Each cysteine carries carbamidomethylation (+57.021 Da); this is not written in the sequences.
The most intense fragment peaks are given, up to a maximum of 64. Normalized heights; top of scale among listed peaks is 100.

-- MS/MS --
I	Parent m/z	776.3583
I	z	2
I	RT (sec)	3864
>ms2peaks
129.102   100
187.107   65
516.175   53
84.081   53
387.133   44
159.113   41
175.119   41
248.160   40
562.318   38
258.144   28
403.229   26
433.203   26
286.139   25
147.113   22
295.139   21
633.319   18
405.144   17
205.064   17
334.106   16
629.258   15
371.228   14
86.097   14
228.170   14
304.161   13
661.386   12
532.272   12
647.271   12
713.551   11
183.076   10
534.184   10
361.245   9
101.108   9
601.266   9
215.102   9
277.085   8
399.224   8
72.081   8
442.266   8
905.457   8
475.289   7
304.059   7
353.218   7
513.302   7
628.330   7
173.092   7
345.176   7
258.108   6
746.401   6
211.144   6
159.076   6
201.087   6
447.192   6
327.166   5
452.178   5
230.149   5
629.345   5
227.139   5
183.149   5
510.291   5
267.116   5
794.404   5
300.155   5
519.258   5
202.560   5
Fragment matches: 147.11 [y1+ +K], 248.16 [y2+ +T], 361.25 [y3+ +I], 475.29 [y4+ +N], 562.32 [y5+ +S], 661.39 [y6+ +V], 905.46 [y8+ +ED], 201.09 [b2+ +EA], 258.11 [b3+ +G], 405.14 [b4+ +M[+15.9949]], 534.18 [b5+ +E], 647.27 [b6+ +I], 129.10 [y1-H2O+], 230.15 [y2-H2O+], 183.08 [b2-H2O+], 387.13 [b4-H2O+], 516.18 [b5-H2O+], 629.26 [b6-H2O+], 173.09 [a2+], 334.11 [int. GM[+15.9949]E], 447.19 [int. GM[+15.9949]EI], 72.08 [immonium V], 84.08 [immonium K-NH3], 86.10 [immonium L/I], 101.11 [immonium K]
Match: EAGM[+15.9949]EIEDVSNITK, 0.90
Calculated mass: 1550.7134 Da; Backbone bonds with an ion: 11 of 13; Organism: Cryptococcus neoformans; Order not shown by the fragments: E1-A2, E7-D8

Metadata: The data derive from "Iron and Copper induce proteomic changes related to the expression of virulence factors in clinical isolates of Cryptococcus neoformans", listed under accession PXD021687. Derived from Cryptococcus neoformans VNI. Conditions of this sample: strain: clinical isolate 2807 (VNI); material: cytoplasmic protein extract of yeast cells; medium: minimal medium. Protease used: trypsin. Spectrometer: Q Exactive HF.